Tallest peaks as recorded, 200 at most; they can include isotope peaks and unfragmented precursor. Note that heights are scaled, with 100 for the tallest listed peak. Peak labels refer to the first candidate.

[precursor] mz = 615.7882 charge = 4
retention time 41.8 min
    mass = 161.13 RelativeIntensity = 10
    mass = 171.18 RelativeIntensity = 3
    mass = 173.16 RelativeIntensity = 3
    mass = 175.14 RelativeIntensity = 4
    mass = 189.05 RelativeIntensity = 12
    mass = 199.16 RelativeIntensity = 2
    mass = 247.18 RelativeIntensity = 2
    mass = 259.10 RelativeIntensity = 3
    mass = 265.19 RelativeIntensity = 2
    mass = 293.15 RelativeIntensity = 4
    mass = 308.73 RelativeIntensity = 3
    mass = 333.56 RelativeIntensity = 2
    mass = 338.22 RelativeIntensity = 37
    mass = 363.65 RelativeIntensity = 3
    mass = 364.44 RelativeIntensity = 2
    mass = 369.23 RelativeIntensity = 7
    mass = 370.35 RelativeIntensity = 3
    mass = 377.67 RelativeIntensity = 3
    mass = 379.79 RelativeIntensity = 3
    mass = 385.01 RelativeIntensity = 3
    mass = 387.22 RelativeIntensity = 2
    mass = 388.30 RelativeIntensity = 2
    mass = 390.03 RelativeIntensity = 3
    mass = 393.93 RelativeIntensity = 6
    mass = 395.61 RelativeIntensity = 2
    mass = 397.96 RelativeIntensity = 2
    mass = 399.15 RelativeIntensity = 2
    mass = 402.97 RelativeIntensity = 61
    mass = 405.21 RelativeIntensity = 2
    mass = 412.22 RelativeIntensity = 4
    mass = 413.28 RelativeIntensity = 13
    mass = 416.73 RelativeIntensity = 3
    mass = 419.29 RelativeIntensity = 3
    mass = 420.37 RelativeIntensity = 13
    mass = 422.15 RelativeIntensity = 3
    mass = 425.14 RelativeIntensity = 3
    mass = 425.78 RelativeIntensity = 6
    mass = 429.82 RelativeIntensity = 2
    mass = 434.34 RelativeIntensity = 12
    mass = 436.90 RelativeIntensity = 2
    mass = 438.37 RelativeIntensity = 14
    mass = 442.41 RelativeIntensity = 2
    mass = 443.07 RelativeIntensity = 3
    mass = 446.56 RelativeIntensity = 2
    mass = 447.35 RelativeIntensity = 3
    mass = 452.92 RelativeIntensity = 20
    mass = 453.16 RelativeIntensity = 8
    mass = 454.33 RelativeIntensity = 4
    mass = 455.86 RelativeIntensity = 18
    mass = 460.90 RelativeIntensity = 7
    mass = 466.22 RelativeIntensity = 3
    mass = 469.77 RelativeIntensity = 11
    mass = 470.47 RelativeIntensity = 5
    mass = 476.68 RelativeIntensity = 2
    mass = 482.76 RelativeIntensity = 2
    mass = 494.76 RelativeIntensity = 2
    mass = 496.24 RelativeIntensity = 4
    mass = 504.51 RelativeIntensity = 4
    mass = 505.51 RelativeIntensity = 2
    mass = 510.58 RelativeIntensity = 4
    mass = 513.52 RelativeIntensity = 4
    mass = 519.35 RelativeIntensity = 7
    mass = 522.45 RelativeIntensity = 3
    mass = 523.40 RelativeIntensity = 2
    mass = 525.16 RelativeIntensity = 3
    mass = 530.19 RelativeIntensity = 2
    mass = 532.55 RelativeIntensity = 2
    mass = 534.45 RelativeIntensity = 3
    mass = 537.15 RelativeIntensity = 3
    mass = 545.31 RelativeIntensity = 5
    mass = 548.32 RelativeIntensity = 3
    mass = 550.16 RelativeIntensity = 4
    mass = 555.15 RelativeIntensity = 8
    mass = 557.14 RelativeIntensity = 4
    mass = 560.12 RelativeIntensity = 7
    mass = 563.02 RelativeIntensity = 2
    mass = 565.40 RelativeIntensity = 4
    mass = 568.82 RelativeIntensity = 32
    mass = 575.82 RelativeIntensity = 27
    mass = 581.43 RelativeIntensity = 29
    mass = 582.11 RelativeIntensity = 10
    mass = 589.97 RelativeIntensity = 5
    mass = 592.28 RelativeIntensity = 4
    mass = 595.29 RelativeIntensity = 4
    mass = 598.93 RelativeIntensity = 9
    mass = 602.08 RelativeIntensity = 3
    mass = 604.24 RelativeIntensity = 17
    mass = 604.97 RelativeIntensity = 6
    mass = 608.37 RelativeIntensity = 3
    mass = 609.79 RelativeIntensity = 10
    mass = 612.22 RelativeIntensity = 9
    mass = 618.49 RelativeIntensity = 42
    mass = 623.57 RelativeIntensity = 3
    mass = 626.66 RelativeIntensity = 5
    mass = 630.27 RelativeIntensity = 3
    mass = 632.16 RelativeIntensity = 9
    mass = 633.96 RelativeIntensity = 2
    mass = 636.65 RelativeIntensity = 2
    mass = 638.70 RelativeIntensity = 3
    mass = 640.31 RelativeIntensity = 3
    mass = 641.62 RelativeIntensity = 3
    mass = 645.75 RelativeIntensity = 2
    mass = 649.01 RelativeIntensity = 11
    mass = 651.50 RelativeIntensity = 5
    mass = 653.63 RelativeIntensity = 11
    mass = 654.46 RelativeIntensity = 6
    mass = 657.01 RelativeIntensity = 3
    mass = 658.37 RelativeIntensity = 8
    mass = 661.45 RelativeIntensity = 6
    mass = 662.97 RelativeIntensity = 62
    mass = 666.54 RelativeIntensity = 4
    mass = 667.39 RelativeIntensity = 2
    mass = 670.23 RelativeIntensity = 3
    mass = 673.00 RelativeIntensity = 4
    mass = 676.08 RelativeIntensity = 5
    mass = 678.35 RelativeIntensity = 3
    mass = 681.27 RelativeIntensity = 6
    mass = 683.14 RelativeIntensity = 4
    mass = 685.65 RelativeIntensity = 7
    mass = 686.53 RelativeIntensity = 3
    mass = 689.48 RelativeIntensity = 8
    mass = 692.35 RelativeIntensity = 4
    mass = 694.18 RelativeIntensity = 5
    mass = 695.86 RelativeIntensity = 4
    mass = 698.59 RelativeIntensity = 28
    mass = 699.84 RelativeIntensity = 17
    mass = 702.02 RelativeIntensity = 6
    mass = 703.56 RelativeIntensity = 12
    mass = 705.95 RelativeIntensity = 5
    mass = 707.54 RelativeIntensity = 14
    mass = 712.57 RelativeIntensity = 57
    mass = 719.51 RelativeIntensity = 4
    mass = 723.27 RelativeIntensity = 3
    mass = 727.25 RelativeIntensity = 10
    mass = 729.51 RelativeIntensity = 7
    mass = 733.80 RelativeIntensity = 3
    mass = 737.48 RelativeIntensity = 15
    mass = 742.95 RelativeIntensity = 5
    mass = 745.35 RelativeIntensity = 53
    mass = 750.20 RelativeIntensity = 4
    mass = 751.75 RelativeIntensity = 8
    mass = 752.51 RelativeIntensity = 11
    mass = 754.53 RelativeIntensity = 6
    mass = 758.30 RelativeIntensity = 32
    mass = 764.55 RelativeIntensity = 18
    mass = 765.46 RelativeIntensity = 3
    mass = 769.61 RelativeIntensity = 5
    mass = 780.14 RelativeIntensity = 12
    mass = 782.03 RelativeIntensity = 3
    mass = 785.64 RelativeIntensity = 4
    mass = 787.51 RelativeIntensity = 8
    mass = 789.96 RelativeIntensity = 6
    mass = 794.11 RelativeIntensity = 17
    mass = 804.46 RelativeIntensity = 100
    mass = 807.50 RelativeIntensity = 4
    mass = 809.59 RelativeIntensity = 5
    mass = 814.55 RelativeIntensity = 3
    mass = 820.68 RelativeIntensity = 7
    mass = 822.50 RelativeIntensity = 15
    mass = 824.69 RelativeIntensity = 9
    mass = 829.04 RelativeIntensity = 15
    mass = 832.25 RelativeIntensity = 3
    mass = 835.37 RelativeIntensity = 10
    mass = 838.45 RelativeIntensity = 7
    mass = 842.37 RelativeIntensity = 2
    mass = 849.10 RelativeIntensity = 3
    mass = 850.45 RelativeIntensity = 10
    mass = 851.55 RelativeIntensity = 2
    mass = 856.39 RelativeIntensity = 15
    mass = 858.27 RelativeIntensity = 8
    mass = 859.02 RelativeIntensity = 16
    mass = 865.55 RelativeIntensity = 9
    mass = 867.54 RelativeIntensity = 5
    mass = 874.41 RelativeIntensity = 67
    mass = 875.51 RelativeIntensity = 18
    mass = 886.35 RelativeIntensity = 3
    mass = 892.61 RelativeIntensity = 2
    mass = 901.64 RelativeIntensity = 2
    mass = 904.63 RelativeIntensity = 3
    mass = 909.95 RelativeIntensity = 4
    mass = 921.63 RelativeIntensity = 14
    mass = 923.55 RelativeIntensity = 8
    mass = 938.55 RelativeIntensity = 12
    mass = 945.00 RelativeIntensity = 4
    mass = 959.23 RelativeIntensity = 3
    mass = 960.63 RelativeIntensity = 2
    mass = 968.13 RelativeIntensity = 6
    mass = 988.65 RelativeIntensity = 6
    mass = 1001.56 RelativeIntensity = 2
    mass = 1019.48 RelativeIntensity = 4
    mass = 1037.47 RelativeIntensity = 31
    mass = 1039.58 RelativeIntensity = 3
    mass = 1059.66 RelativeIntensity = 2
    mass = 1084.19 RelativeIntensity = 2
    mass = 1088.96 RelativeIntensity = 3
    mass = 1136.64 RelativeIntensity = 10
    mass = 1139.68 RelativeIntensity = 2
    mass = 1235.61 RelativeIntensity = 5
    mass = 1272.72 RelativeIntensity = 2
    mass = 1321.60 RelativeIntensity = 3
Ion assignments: 175.14 is y1, 338.22 is y2, 453.16 is y3, 745.35 is y5, 874.41 is y6, 1037.47 is y7, 568.82 is y8^2+, 1321.60 is y10, 758.30 is y19^3+, 189.05 is b2, 387.22 is b4, 1139.68 is b11, 598.93 is b12^2+, 662.97 is b13^2+, 712.57 is b14^2+, 794.11 is b15^2+, 727.25 is y5-H2O, 856.39 is y6-H2O, 161.13 is a2, 703.56 is b14-H2O^2+ or y11-NH3^2+, 1136.64 is y19^2+ or y8, 875.51 is y6 isotope
Top candidate: TSPTGEKVTHTGQVYEEYDYR - 0.99
PTMs: none
Mass error: -0.2 ppm
Intensity explained: 29%
Backbone bonds with an ion: 11 of 20
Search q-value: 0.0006
From protein: NADH dehydrogenase [ubiquinone] iron-sulfur protein 6, mitochondrial (NDUFS6, A0A6J0TWA4)
Location: 40-60
Organism: Pogona vitticeps
Observed mass: 2459.124 Da

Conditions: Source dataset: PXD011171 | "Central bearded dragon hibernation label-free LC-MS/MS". The sample is from Pogona vitticeps. Proteolytic enzyme: trypsin. Mass spectrometer used: Orbitrap Fusion Lumos. Expect fragment mass errors of up to 0.5 m/z.